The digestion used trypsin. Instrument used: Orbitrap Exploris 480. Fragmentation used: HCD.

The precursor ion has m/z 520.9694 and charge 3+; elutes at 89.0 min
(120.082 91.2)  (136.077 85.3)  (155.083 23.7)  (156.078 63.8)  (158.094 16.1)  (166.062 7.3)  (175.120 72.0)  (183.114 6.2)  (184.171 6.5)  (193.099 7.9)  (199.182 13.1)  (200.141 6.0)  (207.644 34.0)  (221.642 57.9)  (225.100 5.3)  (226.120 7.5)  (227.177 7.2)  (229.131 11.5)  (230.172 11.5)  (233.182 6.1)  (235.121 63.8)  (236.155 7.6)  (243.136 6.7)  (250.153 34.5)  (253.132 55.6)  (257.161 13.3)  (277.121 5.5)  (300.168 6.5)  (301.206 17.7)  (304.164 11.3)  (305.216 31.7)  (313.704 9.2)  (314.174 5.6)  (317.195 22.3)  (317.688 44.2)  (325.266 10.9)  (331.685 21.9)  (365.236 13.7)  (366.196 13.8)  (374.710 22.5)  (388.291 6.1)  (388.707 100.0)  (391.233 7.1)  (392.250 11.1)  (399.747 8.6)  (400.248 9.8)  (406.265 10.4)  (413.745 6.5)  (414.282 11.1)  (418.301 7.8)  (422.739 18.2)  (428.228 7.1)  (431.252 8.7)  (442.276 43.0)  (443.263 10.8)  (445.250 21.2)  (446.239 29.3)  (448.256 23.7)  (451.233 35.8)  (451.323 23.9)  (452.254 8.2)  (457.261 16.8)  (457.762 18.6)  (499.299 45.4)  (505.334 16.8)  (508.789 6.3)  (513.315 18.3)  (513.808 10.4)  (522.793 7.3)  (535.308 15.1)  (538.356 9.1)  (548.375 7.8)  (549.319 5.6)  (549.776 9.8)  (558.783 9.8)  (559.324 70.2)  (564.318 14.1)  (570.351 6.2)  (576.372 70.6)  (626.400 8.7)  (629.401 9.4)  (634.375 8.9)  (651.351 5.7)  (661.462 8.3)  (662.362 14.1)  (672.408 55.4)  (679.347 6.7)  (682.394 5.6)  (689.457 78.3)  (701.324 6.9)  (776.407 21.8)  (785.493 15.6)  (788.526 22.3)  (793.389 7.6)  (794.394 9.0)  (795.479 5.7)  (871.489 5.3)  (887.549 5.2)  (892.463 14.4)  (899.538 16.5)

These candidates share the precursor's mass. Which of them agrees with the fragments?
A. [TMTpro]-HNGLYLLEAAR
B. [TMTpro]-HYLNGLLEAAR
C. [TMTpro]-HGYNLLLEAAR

Chosen: C ([TMTpro]-HGYNLLLEAAR). Matched b and y ions: 8 for A, 8 for B and 16 for C.

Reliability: high
Assignments: Y immonium = 136.077; y1-17 = 158.094; y1 = 175.120; b1^2 = 221.642; y2-17 = 229.131; b2^2 = 250.153; y3-17 = 300.168; intact tag = 305.216; int. LEA = 314.174; y3 = 317.195; b3^2 = 331.685; b4^2 = 388.707; a1 = 414.282; y4-18 = 428.228; b1 = 442.276; b5^2 = 445.250; y4 = 446.239; b2 = 499.299; y5 = 559.324; b3 = 662.362; y6 = 672.408; b4 = 776.407; y7 = 785.493; b5-18 = 871.489; y8 = 899.538